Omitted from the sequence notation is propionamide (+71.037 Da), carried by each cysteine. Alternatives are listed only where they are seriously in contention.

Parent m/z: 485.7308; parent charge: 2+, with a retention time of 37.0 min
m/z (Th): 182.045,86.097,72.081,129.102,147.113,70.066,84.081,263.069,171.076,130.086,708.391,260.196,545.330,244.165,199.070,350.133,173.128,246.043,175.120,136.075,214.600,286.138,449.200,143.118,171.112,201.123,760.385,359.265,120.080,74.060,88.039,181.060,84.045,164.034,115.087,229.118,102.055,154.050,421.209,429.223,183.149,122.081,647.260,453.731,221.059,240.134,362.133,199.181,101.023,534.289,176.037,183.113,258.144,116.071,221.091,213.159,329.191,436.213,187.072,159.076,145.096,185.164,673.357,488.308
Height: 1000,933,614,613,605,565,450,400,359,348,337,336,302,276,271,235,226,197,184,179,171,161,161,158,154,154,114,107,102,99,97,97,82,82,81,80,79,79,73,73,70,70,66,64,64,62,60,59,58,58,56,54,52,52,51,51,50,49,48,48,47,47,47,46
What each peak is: [(72.081, "Imm-V"), (84.045, "Imm-E-H2O"), (84.081, "Imm-K-NH3"), (86.097, "Imm-L/I"), (88.039, "a1"), (102.055, "Imm-E"), (129.102, "y1-H2O"), (130.086, "y1-NH3"), (136.075, "Imm-Y"), (147.113, "y1"), (199.070, "b2-CH4SO"), (260.196, "y2"), (263.069, "b2"), (286.138, "int(GEV)"), (350.133, "int(YGE)"), (359.265, "y3"), (362.133, "b3-CH4SO"), (449.200, "int(YGEV)"), (453.731, "prec-CH4SO²⁺"), (488.308, "y4"), (545.330, "y5"), (708.391, "y6")]
Sequence: DM[Oxidation]YGEVLK, confident
PTMs: oxidation on M2
Calculated mass: 969.4477 Da
Precursor mass error: -0.7 ppm
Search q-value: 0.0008
Source protein: Acetyl-CoA carboxylase (PANT1444_LOCUS14218, A0A7S0HNJ0)
Position in protein: 1957-1964
Observed mass: 969.447 Da

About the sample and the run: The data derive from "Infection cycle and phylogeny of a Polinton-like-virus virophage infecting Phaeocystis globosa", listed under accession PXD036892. Sample conditions: method: Q Exactive HF. The proteins had been digested by trypsin. The method of fragmentation was HCD.